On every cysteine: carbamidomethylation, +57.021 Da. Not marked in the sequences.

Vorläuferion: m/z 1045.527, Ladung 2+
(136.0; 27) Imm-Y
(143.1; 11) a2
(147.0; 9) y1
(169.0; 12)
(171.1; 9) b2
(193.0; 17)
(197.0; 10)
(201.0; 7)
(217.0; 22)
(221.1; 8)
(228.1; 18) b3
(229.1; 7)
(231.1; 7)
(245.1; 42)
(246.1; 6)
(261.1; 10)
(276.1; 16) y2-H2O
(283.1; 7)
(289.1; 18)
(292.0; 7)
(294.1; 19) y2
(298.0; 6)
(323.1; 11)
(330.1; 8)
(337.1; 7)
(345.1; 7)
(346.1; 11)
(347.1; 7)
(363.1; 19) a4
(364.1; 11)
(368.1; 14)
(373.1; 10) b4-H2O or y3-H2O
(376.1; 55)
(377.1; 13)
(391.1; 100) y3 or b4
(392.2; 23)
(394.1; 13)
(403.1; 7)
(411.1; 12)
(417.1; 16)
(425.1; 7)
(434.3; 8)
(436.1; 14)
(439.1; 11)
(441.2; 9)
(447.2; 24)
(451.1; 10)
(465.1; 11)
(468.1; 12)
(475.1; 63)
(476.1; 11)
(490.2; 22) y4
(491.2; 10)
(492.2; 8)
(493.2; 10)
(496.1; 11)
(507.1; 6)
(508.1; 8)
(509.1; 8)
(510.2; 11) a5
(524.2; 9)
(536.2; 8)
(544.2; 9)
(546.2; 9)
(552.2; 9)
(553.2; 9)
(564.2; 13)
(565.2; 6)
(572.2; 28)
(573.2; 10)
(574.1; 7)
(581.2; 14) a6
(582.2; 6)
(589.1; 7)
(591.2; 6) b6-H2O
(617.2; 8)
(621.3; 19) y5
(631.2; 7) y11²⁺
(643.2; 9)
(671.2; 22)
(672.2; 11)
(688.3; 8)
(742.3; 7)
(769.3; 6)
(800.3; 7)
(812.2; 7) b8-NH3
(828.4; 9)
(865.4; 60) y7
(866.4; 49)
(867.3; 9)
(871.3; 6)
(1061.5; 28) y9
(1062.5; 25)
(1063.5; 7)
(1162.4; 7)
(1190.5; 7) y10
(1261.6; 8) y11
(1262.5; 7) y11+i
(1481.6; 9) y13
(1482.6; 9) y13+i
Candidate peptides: {"GLGYFAGYAEPVPFMVPFK": "99%"}
Protein: ATP synthase subunit a (atpB, Q112Z1)
Protein positions: 154-172
Measured neutral mass: 2089.039 Da

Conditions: Organism: Trichodesmium erythraeum IMS101. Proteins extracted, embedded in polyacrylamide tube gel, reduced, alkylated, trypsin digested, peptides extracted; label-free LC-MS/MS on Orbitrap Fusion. Experimental condition: strain: IMS101. The protein sample was treated with trypsin for digestion. What were the spectra measured on? Orbitrap Fusion. The fragment scans are low resolution (about ±0.5 m/z).